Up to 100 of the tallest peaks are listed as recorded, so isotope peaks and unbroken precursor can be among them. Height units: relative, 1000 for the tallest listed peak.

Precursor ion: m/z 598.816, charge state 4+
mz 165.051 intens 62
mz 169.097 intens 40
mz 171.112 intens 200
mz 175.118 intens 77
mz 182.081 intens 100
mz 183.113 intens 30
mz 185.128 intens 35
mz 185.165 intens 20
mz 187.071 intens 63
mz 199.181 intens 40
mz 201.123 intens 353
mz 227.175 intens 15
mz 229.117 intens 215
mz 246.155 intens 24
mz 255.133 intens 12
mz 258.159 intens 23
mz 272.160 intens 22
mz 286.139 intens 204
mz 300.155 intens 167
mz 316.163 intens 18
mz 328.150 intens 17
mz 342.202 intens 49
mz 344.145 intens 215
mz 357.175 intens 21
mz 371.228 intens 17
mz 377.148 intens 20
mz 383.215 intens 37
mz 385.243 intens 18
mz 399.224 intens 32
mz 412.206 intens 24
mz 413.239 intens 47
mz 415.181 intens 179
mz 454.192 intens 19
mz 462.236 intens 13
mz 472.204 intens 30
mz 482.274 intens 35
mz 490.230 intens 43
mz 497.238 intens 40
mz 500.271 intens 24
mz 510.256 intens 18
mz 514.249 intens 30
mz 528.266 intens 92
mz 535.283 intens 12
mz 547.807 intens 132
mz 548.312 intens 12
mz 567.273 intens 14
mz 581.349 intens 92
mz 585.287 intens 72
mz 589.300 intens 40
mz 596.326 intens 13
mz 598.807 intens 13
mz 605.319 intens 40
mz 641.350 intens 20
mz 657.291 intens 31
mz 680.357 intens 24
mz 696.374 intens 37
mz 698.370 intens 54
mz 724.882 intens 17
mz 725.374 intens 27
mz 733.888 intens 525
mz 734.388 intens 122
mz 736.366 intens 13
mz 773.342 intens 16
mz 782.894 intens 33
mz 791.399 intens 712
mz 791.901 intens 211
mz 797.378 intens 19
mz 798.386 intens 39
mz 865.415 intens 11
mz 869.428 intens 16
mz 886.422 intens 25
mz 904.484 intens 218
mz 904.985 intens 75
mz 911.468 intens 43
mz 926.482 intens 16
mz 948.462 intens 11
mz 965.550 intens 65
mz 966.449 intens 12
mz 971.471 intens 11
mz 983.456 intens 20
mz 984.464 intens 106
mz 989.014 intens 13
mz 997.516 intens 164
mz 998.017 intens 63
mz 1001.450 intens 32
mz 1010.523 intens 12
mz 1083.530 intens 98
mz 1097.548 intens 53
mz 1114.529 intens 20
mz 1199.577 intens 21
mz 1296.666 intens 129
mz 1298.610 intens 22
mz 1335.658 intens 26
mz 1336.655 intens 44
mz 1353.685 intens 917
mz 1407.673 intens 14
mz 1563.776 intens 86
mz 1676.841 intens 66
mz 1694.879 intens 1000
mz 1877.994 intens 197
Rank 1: GIDLDALLDLGSDELRDVVHAR [99%]
PTMs: none
Theoretical neutral mass: 2391.2394 Da
Backbone bonds with an ion: 17 of 21
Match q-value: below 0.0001
From protein: 40S ribosomal protein S15 (SMACR_00248, A0A8S9A7A4)
Position in protein: 26-47
Order taken from the database: G1-I2, E14-R16
Annotated peaks:
1694.879,y15
1353.685,y12
791.399,y14^2
733.888,y13^2
201.123,int ID-CO
904.484,y16^2
344.145,int DLD
229.117,int ID
791.901,y14^2 iso1
286.139,b3
171.112,b2
415.181,int DLDA
300.155,int LDA
997.516,y18^2
547.807,y9^2
1296.666,y11
734.388,y13^2 iso1
581.349,y5
1563.776,y14-H2O
175.118,y1
904.985,y16^2 iso1
585.287,b6
998.017,y18^2 iso1
187.071,int DA
698.370,b7
342.202,int IDL
413.239,int LDAL
1336.655,y12-NH3
605.319,y10^2
199.181,int LL-CO
383.215,y3
696.374,y6
185.128,int AL
782.894,y14-NH3^2
399.224,b4
514.249,b5
725.374,y13-NH3^2
680.357,b7-H2O
246.155,y2
371.228,a4
724.882,y13-H2O^2
926.482,b9
227.175,int LL
567.273,b6-H2O
548.312,y9^2 iso1

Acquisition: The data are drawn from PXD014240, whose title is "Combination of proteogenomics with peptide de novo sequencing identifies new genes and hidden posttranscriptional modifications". In terms of species, the sample is from Sordaria macrospora. Proteins were proteolysed with trypsin.